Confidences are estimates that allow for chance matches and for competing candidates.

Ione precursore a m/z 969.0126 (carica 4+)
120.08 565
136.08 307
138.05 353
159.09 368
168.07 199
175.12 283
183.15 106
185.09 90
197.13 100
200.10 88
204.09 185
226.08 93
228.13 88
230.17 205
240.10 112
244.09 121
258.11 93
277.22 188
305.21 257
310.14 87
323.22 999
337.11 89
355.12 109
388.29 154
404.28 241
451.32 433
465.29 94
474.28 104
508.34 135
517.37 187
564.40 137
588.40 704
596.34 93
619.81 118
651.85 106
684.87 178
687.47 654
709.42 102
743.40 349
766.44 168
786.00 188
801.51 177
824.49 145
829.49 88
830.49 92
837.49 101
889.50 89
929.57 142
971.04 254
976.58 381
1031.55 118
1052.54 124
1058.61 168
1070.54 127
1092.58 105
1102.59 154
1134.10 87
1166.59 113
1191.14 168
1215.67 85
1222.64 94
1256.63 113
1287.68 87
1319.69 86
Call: [+304.2071]-VLAVNQENEQLM[+15.9949]EDYEK[+304.2071]LASDLLEWIR
Match probability: 0.99
Could also be: none
Modifications: a TMTpro tag on the N-terminus, oxidation on M12 and a TMTpro tag on K17 | Theoretical neutral mass: 3872.0163 Da | Precursor error: +1.3 ppm | Bonds covered: 16 of 26 | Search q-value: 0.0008 | Protein: Alpha-actinin-1 (ACTN1, P12814) | Protein positions: 265-291 | Order not fixed by the main ion series: N8-Q10, L11-M12, E13-E16, S20-D21, L22-E24, W25-I26
Identified fragments:
120.08 565 unknown
136.08 307 Y immonium
138.05 353 unknown
159.09 368 W immonium
168.07 199 unknown
175.12 283 y1
183.15 106 unknown
185.09 90 unknown
197.13 100 unknown
200.10 88 unknown
204.09 185 unknown
226.08 93 unknown
228.13 88 unknown
230.17 205 unknown
240.10 112 unknown
244.09 121 unknown
258.11 93 unknown
277.22 188 unknown
305.21 257 cleaved tag
310.14 87 unknown
323.22 999 unknown
337.11 89 unknown
355.12 109 unknown
388.29 154 unknown
404.28 241 b1
451.32 433 unknown
465.29 94 unknown
474.28 104 y3
508.34 135 unknown
517.37 187 b2
564.40 137 unknown
588.40 704 b3
596.34 93 unknown
619.81 118 unknown
651.85 106 unknown
684.87 178 unknown
687.47 654 b4
709.42 102 unknown
743.40 349 unknown
766.44 168 unknown
786.00 188 unknown
801.51 177 b5
824.49 145 y11++
829.49 88 y6
830.49 92 y6 13C
837.49 101 unknown
889.50 89 unknown
929.57 142 b6
971.04 254 unknown
976.58 381 unknown
1031.55 118 y8
1052.54 124 unknown
1058.61 168 b7
1070.54 127 unknown
1092.58 105 y15++
1102.59 154 y9
1134.10 87 unknown
1166.59 113 unknown
1191.14 168 unknown
1215.67 85 y10
1222.64 94 y17++
1256.63 113 unknown
1287.68 87 unknown
1319.69 86 unknown

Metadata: This one is from Homo sapiens. Peptides were produced with trypsin as the protease. Mass spectrometer: Orbitrap Exploris 480. Fragmentation method: HCD.